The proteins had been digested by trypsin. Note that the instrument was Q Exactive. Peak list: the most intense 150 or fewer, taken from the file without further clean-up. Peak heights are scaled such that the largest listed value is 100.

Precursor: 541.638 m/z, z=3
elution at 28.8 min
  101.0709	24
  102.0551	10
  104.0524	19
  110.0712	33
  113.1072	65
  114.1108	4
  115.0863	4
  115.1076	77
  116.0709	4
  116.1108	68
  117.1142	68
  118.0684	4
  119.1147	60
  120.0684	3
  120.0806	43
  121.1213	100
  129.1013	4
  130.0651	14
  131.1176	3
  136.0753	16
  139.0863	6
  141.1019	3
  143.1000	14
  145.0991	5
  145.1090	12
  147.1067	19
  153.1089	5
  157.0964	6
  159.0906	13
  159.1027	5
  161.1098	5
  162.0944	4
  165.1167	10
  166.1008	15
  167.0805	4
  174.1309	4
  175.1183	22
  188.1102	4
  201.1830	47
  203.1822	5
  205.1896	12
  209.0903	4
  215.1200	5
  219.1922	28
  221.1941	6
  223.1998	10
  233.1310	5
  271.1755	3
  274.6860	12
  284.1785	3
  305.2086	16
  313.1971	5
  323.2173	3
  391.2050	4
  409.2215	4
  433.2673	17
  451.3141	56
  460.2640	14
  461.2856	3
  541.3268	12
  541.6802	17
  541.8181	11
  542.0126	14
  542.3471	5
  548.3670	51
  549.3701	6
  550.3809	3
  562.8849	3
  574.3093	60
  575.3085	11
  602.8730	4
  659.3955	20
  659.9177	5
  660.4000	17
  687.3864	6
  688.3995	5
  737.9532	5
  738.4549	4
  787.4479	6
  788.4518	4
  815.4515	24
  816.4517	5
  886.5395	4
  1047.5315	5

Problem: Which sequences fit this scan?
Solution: RGVFNIQMEPK[iTRAQ8plex]
ID confidence: 0.99

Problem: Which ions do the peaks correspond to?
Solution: 121.1213: reporter | 115.1076: reporter | 116.1108: reporter | 117.1142: reporter | 113.1072: reporter | 119.1147: reporter | 574.3093: b5 | 451.3141: y1 | 548.3670: y2 | 815.4515: b7 | 101.0709: imm Q | 659.3955: y3-18 | 104.0524: imm M | 660.4000: y3-18 isotope | 305.2086: intact tag | 460.2640: b4 | 274.6860: y2(2+) | 575.3085: b5 isotope | 102.0551: imm E | 687.3864: b6 | 787.4479: a7 | 549.3701: y2 isotope | 816.4517: b7 isotope | 313.1971: b3 | 788.4518: a7 isotope | 114.1108: reporter

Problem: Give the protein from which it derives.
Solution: Eukaryotic translation initiation factor 2 subunit 1 (X2J253), residues 266 to 276.

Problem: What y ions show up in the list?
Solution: y1 and y2.

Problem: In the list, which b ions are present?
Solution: b3, b4, b5, b6 and b7.